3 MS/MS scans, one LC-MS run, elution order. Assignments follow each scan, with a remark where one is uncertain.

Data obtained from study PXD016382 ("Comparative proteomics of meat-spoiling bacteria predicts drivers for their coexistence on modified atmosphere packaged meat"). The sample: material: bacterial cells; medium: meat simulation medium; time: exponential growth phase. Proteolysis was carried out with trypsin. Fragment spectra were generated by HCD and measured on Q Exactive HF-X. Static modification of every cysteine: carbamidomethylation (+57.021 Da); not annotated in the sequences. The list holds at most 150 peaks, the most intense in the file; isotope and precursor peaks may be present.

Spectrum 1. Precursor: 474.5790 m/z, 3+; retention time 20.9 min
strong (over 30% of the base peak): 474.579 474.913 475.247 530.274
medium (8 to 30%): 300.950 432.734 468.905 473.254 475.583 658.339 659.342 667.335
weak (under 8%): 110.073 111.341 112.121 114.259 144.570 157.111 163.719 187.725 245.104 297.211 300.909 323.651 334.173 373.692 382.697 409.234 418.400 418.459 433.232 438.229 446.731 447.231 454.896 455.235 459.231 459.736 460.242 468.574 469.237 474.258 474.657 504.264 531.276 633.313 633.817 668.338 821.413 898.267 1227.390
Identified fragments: 530.274 y5; 667.335 y6; 334.173 y6++; 382.697 y7++; 821.413 y8; 459.736 y9++; 633.313 y12++; 504.264 b4; 658.339 b6; 446.731 b8++; 157.111 y1-H2O; 373.692 y7-H2O++; 468.574 precursor-H2O+++; 468.905 precursor-NH3+++; 474.579 precursor+++; 110.073 H immonium; 447.231 b8++ 13C; 460.242 y9++ 13C; 469.237 precursor-NH3+++ 13C; 474.913 precursor+++ 13C; 475.247 precursor+++ 13C2; 475.583 precursor+++ 13C3; 531.276 y5 13C; 633.817 y12++ 13C; 659.342 b6 13C; 668.338 y6 13C
Candidate: RP(+15.99)YAPGPHGPNSR
Conf.: 70%

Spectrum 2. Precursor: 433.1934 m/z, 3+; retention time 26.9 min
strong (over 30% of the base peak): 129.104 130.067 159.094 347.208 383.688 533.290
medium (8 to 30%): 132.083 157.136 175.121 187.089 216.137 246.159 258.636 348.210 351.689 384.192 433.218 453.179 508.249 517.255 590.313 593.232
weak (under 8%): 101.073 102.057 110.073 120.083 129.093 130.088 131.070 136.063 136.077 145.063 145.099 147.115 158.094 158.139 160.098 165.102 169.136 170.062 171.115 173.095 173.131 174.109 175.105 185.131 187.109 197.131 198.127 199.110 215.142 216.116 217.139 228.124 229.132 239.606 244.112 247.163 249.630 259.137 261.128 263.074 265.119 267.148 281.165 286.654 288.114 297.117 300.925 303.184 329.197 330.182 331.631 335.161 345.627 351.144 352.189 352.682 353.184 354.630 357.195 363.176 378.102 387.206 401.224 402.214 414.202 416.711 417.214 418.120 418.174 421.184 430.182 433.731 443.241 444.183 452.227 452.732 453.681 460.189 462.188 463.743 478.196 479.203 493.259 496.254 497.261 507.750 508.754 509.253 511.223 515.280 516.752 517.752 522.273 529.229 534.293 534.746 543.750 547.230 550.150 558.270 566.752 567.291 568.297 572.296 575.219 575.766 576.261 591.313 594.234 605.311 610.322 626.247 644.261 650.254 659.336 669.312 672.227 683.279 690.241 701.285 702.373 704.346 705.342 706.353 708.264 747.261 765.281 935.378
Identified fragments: 175.121 y1; 246.159 y2; 347.208 y3; 174.109 y3++; 533.290 y4; 267.148 y4++; 590.313 y5; 705.342 y6; 216.137 b2; 363.176 b3; 478.196 b4; 239.606 b4++; 593.232 b5; 297.117 b5++; 708.264 b6; 354.630 b6++; 765.281 b7; 158.094 y1-NH3; 229.132 y2-NH3; 329.197 y3-H2O; 330.182 y3-NH3; 165.102 y3-H2O++; 515.280 y4-H2O; 258.636 y4-NH3++; 572.296 y5-H2O; 286.654 y5-H2O++; 198.127 b2-H2O; 199.110 b2-NH3; 414.202 b4-CH4SO; 460.189 b4-H2O; 529.229 b5-CH4SO; 575.219 b5-H2O; 288.114 b5-H2O++; 644.261 b6-CH4SO; 690.241 b6-H2O; 345.627 b6-H2O++; 701.285 b7-CH4SO; 747.261 b7-H2O; 145.099 int(TA-CO); 173.095 int(TA); 216.116 int(GW-CO); 244.112 int(GW); 263.074 int(M(+15.99)D); 378.102 int(M(+15.99)DD); 159.094 W immonium; 160.098 W immonium 13C; 217.139 b2 13C; 247.163 y2 13C; 259.137 y4-NH3++ 13C; 348.210 y3 13C; 479.203 b4 13C; 534.293 y4 13C; 591.313 y5 13C; 594.234 b5 13C
Candidate: SKM(+15.99)DDN(+0.98)GWTAR
Conf.: 99%
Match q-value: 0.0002

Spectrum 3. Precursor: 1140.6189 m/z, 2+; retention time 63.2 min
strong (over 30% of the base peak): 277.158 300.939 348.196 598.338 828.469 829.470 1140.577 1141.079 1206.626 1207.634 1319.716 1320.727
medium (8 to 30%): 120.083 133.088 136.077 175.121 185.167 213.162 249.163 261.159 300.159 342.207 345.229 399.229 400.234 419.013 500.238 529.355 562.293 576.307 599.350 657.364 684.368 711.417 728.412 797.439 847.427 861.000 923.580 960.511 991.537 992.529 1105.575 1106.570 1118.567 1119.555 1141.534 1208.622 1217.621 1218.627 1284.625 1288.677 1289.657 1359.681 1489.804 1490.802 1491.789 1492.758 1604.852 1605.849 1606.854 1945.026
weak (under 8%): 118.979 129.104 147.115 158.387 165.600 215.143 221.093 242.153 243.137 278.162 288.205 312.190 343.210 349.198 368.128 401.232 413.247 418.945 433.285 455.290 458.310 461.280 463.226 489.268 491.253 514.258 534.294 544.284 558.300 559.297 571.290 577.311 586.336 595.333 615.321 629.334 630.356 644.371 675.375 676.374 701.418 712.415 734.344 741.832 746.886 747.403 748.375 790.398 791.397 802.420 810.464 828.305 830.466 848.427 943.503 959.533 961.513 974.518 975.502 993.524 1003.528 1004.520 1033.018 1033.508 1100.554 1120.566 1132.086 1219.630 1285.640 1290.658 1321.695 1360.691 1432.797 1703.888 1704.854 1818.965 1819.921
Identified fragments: 175.121 y1; 288.205 y2; 345.229 y3; 458.310 y4; 529.355 y5; 644.371 y6; 828.469 y8; 991.537 y9; 1105.575 y10; 1206.626 y11; 1319.716 y12; 1432.797 y13; 1489.804 y14; 1604.852 y15; 1703.888 y16; 1818.965 y17; 277.158 b2; 348.196 b3; 461.280 b4; 576.307 b5; 675.375 b6; 790.398 b7; 847.427 b8; 960.511 b9; 1288.677 b12; 810.464 y8-H2O; 974.518 y9-NH3; 544.284 y10-H2O++; 558.300 b5-H2O; 657.364 b6-H2O; 249.163 a2; 433.285 a4; 215.143 int(IT); 242.153 int(AIG); 300.159 int(ALD); 399.229 int(ALDV); 136.077 Y immonium; 278.162 b2 13C; 349.198 b3 13C; 577.311 b5 13C; 676.374 b6 13C; 791.397 b7 13C; 829.470 y8 13C; 830.466 y8 13C2; 848.427 b8 13C; 961.513 b9 13C; 1106.570 y10 13C; 1207.634 y11 13C; 1320.727 y12 13C; 1490.802 y14 13C; 1605.849 y15 13C; 1606.854 y15 13C2
Candidate: YLALDVDGLITNYPSDAIGIR as its M+1 isotope
Conf.: 99%
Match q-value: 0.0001 | Protein's organism: Carnobacterium maltaromaticum